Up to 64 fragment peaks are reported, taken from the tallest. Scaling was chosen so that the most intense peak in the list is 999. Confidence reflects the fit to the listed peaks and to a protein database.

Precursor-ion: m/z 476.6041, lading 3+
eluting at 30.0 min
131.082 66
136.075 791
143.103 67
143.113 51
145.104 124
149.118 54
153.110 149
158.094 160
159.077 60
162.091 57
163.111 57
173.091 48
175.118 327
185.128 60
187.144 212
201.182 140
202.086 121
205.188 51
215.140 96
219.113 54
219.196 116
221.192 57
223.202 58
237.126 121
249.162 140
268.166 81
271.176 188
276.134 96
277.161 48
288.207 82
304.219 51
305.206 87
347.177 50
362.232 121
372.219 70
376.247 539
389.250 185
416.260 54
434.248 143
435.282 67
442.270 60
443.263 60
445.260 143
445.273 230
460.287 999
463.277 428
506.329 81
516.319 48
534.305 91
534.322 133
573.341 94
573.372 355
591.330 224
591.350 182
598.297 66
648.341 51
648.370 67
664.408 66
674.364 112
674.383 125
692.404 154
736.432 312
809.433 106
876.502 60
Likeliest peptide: [+304.2054]-ASAGTYIATLR
Probability correct: 99%
Chemical formula: C56[13C]7H106N17[15N]O19 | Calculated monoisotopic mass: 1426.8087 Da | Precursor error: -12.7 ppm | Matched intensity: 64% | Backbone bonds with an ion: 10 of 10 | Taxon: Felis catus | Measured neutral mass: 1426.790 Da | Residues whose order the peaks leave open: none
Peaks accounted for: 175.12: y_1 +R | 288.21: y_2 +L | 389.25: y_3 +T | 460.29: y_4 +A | 573.37: y_5 +I | 736.43: y_6 +Y | 376.25: b_1 +[+304.2054]-A | 463.28: b_2 +S | 534.32: b_3 +A | 591.35: b_4 +G | 158.09: y_1-NH3 | 271.18: y_2-NH3 | 372.22: y_3-NH3 | 442.27: y_4-H2O | 443.26: y_4-NH3 | 876.50: y_8-H2O | 445.27: b_2-H2O | 674.38: b_5-H2O | 435.28: a_2 | 506.33: a_3 | 131.08: internal SA-CO | 159.08: internal SA | 173.09: internal AT | 185.13: internal IA | 187.14: internal TL-CO | 215.14: internal TL | 136.08: Y immonium

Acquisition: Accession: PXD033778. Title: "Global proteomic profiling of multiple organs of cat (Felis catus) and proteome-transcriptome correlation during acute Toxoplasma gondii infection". Organism: Felis catus. Sample conditions: time: 7 days post-infection. Digestion enzyme: trypsin. Instrument = TripleTOF 5600.